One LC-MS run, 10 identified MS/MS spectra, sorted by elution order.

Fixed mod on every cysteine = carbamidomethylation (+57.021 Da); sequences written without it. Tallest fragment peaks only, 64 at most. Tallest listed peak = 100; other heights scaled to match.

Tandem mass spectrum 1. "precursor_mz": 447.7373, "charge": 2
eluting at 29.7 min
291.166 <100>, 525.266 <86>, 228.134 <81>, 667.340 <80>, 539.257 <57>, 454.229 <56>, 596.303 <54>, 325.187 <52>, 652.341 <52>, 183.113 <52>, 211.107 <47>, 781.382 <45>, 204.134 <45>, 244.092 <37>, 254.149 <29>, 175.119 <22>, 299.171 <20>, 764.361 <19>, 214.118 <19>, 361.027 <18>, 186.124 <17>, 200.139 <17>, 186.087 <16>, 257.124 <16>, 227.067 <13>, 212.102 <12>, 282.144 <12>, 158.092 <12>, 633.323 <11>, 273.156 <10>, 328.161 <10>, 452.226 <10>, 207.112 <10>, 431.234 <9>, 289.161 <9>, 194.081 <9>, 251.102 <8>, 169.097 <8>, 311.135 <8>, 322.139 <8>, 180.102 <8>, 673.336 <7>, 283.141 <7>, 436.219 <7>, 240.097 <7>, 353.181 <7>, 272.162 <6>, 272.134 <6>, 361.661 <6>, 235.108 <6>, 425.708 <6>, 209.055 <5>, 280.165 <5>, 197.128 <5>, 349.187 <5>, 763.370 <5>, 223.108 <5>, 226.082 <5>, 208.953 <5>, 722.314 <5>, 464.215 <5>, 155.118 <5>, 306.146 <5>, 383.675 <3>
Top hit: LNAAAYSGK
Conf.: very high, 99%
Calculated monoisotopic mass: 893.4607 Da
Mass error: -0.7 ppm
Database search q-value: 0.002
Observed mass: 893.460 Da
Fragment annotation: 158.092 internal NA-CO; 186.087 internal NA; 186.124 y2-H2O; 200.139 a2; 204.134 y2; 207.112 internal AY-CO; 211.107 b2-NH3; 214.118 internal AAA; 223.108 internal YS-CO; 228.134 b2; 235.108 internal AY; 251.102 internal YS; 257.124 internal NAA; 273.156 y3-H2O; 282.144 b3-NH3; 291.166 y3; 299.171 b3; 306.146 internal AAY; 322.139 internal AYS; 328.161 internal NAAA; 353.181 b4-NH3; 436.219 y4-H2O; 454.229 y4; 525.266 y5; 596.303 y6; 667.340 y7; 673.336 b7-H2O; 763.370 y8-H2O; 764.361 y8-NH3; 781.382 y8

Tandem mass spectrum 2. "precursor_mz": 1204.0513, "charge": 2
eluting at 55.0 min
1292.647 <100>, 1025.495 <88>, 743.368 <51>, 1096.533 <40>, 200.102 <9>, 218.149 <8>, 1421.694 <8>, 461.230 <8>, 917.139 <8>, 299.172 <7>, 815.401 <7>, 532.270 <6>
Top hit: GAAVADDEEEGAPVAPNAPNAAGDAK
Conf.: high, 90%
Calculated monoisotopic mass: 2406.0935 Da
Mass error: -2.3 ppm
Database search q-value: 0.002
Observed mass: 2406.088 Da
Fragment annotation: 200.102 b3; 218.149 y2; 299.172 b4; 461.230 y5; 532.270 y6; 743.368 y8; 1025.495 y11; 1096.533 y12; 1292.647 y14

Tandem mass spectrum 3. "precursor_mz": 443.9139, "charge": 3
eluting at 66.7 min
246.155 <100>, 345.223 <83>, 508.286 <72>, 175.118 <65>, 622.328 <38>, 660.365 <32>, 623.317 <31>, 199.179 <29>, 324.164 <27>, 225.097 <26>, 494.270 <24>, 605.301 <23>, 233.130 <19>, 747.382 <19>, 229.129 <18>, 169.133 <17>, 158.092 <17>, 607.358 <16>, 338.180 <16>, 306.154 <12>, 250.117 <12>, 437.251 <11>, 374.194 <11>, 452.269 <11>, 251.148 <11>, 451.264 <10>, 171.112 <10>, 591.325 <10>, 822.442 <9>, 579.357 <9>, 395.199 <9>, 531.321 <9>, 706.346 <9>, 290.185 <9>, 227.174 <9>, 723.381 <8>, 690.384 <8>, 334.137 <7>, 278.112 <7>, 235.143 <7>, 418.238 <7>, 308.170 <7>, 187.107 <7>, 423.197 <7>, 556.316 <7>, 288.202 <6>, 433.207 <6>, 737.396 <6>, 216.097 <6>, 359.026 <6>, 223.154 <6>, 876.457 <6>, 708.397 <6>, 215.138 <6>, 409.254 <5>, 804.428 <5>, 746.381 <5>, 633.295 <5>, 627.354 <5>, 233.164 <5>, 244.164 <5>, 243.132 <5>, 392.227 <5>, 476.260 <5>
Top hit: VSHLGLTNYVAR
Conf.: very high, 99%
Calculated monoisotopic mass: 1328.7201 Da
Mass error: -0.2 ppm
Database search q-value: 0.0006
Observed mass: 1328.720 Da
Fragment annotation: 158.092 y1-NH3; 171.112 internal LG; 175.118 y1; 187.107 b2; 215.138 internal LT; 216.097 internal TN; 223.154 internal HL-CO; 225.097 internal SH; 229.129 y2-NH3; 246.155 y2; 250.117 internal NY-CO; 251.148 internal HL; 278.112 internal NY; 306.154 b3-H2O; 308.170 internal HLG; 324.164 b3; 338.180 internal SHL; 345.223 y3; 395.199 internal SHLG; 409.254 a4; 437.251 b4; 476.260 b5-H2O; 494.270 b5; 508.286 y4; 579.357 a6; 605.301 y5-NH3; 607.358 b6; 622.328 y5; 690.384 b7-H2O; 706.346 y6-NH3; 708.397 b7; 723.381 y6; 804.428 b8-H2O; 822.442 b8; 876.457 y8-NH3

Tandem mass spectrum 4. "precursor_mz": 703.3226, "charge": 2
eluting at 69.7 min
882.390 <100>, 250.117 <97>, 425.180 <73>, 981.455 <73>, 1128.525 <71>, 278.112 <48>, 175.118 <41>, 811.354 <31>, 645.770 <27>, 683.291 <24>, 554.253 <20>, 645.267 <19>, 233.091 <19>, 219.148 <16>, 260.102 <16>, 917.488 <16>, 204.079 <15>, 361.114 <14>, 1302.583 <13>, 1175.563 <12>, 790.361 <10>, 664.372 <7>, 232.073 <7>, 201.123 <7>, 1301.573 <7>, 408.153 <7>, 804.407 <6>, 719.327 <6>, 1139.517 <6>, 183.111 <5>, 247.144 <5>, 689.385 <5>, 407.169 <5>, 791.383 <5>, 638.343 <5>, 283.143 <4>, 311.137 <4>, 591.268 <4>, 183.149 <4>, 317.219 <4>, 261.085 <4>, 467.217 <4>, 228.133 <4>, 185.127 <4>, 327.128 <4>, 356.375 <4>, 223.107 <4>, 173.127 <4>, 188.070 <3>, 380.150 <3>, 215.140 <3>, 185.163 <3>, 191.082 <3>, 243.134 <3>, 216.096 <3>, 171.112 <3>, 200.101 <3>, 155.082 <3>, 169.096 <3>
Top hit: NYFVAQESYER
Conf.: very high, 99%
Calculated monoisotopic mass: 1404.6310 Da
Mass error: -0.2 ppm
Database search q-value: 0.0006
Observed mass: 1404.631 Da
Fragment annotation: 171.112 internal VA; 175.118 y1; 200.101 internal AQ; 219.148 internal FV-CO; 247.144 internal FV; 250.117 a2; 260.102 b2-H2O; 261.085 b2-NH3; 278.112 b2; 283.143 internal YF-CO; 311.137 internal YF; 407.169 b3-H2O; 408.153 b3-NH3; 425.180 b3; 467.217 y3; 554.253 y4; 683.291 y5; 811.354 y6; 882.390 y7; 981.455 y8; 1128.525 y9

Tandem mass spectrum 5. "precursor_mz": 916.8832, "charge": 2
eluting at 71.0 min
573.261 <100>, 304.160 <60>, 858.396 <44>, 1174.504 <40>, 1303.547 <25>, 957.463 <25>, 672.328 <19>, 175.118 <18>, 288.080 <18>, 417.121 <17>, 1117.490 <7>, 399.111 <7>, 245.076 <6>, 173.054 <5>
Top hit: DGDELEGCVGEVPGDER
Conf.: very high, 99%
Calculated monoisotopic mass: 1831.7530 Da
Mass error: -0.6 ppm
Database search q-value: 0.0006
Observed mass: 1831.752 Da
Fragment annotation: 173.054 b2; 175.118 y1; 245.076 internal DE; 288.080 b3; 304.160 y2; 399.111 b4-H2O; 417.121 b4; 573.261 y5; 672.328 y6; 858.396 y8; 957.463 y9; 1117.490 y10; 1174.504 y11; 1303.547 y12

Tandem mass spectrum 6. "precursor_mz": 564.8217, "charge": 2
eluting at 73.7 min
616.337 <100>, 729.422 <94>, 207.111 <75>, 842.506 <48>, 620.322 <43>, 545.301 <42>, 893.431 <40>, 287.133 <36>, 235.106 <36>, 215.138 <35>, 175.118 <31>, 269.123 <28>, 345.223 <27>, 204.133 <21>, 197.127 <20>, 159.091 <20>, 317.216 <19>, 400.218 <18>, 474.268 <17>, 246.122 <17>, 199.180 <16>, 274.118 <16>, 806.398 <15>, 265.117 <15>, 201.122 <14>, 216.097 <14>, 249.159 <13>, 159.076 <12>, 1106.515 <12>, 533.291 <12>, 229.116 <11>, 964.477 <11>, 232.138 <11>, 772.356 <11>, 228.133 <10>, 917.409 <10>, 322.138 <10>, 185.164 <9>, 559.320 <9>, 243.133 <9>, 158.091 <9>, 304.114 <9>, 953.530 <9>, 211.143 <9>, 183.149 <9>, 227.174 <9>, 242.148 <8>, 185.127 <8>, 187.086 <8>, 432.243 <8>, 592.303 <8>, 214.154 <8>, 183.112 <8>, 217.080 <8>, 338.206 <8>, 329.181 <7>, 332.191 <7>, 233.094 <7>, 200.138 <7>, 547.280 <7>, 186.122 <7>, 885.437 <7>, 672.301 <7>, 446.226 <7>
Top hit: ASQLLAAEGIR
Conf.: very high, 99%
Calculated monoisotopic mass: 1127.6299 Da
Mass error: -0.9 ppm
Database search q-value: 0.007
Observed mass: 1127.629 Da
Fragment annotation: 158.091 y1-NH3; 159.076 b2; 175.118 y1; 269.123 b3-H2O; 287.133 b3; 329.181 internal SQL; 345.223 y3; 400.218 b4; 474.268 y4; 545.301 y5; 616.337 y6; 729.422 y7; 842.506 y8; 953.530 y9-NH3

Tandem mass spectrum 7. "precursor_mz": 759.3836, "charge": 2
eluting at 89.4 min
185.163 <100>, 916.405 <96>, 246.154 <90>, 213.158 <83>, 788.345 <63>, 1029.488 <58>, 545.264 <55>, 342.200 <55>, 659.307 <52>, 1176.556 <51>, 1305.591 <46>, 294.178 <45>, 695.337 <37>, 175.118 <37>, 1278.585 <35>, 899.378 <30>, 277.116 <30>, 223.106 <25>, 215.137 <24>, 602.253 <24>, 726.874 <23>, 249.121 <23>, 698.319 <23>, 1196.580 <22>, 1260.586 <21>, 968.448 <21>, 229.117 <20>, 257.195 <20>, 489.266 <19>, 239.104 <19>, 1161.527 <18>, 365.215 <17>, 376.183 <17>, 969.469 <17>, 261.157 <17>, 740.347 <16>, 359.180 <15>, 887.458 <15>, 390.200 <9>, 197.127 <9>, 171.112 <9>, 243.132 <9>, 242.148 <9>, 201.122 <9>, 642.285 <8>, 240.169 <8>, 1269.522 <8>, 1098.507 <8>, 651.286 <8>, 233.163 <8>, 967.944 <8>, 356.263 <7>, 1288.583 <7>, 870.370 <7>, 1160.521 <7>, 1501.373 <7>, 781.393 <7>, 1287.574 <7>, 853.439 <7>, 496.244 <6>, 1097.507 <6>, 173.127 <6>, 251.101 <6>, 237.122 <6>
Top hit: LVEFLQENPSDAR
Conf.: very high, 99%
Calculated monoisotopic mass: 1516.7522 Da
Mass error: +0.3 ppm
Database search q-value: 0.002
Observed mass: 1516.753 Da
Fragment annotation: 175.118 y1; 185.163 a2; 201.122 internal VE-CO; 213.158 b2; 229.117 internal VE; 233.163 internal FL-CO; 242.148 internal LQ; 246.154 y2; 249.121 internal EF-CO; 261.157 internal FL; 277.116 internal EF; 342.200 b3; 376.183 internal VEF; 390.200 internal EFL; 489.266 b4; 545.264 y5; 642.285 y6-NH3; 659.307 y6; 788.345 y7; 899.378 y8-NH3; 916.405 y8; 1029.488 y9; 1176.556 y10; 1305.591 y11

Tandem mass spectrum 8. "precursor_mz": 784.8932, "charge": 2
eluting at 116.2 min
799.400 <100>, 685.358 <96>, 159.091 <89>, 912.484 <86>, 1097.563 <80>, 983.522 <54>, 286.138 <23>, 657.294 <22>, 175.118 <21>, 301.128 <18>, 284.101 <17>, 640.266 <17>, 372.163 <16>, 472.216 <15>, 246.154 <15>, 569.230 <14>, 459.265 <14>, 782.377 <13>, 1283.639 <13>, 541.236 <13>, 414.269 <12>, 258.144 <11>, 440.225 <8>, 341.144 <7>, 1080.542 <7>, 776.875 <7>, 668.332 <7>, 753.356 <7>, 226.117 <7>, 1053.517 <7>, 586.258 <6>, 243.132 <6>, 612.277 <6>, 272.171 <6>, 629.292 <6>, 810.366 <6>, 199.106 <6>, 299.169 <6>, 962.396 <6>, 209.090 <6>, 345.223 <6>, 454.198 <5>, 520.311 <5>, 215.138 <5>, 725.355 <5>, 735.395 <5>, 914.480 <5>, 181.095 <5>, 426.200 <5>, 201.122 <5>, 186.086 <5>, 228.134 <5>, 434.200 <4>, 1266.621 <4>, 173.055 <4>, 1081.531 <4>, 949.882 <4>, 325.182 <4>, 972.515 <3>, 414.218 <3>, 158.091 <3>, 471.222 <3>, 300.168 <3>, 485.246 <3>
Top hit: DGLWNAINPENVAR
Conf.: very high, 99%
Calculated monoisotopic mass: 1567.7743 Da
Mass error: -1.6 ppm
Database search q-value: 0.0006
Observed mass: 1567.772 Da
Fragment annotation: 158.091 y1-NH3; 159.091 W immonium; 173.055 b2; 175.118 y1; 186.086 internal NA; 228.134 internal IN; 246.154 y2; 258.144 a3; 272.171 internal LW-CO; 286.138 b3; 299.169 internal NAI; 300.168 internal LW; 301.128 internal WN; 325.182 internal INP; 341.144 internal NPE; 345.223 y3; 372.163 internal WNA; 459.265 y4; 472.216 b4; 485.246 internal LWNA; 569.230 b5-NH3; 586.258 b5; 640.266 b6-NH3; 657.294 b6; 668.332 y6-NH3; 685.358 y6; 753.356 b7-NH3; 782.377 y7-NH3; 799.400 y7; 912.484 y8; 983.522 y9; 1080.542 y10-NH3; 1097.563 y10; 1266.621 y11-NH3; 1283.639 y11

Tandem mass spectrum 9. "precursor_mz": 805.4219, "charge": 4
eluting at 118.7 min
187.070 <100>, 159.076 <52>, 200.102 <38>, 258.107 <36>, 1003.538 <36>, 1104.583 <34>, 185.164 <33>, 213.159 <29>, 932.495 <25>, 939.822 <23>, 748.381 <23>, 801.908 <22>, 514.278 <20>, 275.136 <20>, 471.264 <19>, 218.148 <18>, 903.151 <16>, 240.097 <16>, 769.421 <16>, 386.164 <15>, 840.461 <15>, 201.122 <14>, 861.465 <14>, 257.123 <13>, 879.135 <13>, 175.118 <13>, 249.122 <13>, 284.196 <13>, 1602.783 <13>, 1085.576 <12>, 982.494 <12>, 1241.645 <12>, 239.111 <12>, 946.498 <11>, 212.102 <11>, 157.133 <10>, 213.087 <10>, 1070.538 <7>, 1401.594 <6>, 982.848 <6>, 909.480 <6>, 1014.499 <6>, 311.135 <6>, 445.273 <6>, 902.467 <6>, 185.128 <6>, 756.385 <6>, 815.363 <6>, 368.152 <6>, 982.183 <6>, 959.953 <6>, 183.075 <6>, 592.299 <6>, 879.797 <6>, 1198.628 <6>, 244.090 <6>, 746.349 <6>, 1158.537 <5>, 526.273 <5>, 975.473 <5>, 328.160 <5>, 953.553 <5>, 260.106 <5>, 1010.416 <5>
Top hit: DAAQQAGIFHHLITLPTYHTAALSTDNLAK
Conf.: high, 90%
Calculated monoisotopic mass: 3217.6520 Da
Mass error: +2.0 ppm
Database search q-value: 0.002
Observed mass: 3217.658 Da
Fragment annotation: 157.133 internal AL-CO; 159.076 a2; 185.128 internal AL; 187.070 b2; 200.102 internal AQ; 201.122 y2-NH3; 218.148 y2; 239.111 internal HT; 240.097 b3-H2O; 257.123 internal QQ; 258.107 b3; 328.160 internal AQQ; 368.152 b4-H2O; 386.164 b4; 445.273 y4; 748.381 y7; 801.908 y15++; 861.465 y8; 902.467 y25+++; 932.495 y9; 1003.538 y10; 1104.583 y11; 1158.537 b11-H2O; 1241.645 y12; 1602.783 y15

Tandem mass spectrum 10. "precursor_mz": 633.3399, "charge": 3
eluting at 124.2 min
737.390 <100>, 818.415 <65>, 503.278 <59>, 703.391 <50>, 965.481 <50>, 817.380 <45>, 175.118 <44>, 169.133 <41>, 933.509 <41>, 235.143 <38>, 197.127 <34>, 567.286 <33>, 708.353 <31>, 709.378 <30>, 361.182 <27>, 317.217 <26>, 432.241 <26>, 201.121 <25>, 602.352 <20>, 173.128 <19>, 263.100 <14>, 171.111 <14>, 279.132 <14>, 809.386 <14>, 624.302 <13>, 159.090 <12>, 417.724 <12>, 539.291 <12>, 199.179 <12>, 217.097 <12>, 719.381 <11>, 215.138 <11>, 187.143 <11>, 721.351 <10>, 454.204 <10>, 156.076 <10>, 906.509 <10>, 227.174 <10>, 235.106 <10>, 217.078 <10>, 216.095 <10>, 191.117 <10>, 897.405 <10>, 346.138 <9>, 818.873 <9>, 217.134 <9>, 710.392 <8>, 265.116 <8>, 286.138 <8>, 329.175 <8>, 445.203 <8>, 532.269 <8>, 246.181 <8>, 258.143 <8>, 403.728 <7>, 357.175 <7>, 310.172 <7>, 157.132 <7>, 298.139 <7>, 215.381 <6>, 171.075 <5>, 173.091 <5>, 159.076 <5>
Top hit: GGTTHLGLPVFDTVADAVK
Conf.: very high, 99%
Calculated monoisotopic mass: 1896.9945 Da
Mass error: +1.8 ppm
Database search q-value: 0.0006
Observed mass: 1896.998 Da
Fragment annotation: 159.076 internal GT; 169.133 internal PV-CO; 171.111 internal LG; 173.128 internal TV-CO; 197.127 internal PV; 201.121 internal TV; 216.095 b3; 217.078 internal DT; 235.106 internal FD-CO; 246.181 y2; 263.100 internal FD; 286.138 internal VAD; 317.217 y3; 357.175 internal VADA; 417.724 b9++; 432.241 y4; 454.204 b5; 503.278 y5; 539.291 a6; 567.286 b6; 602.352 y6; 624.302 b7; 703.391 y7; 719.381 b8-H2O; 737.390 b8; 818.415 y8; 933.509 b10; 965.481 y9

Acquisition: Digested with trypsin. Mass spectrometer: Q Exactive.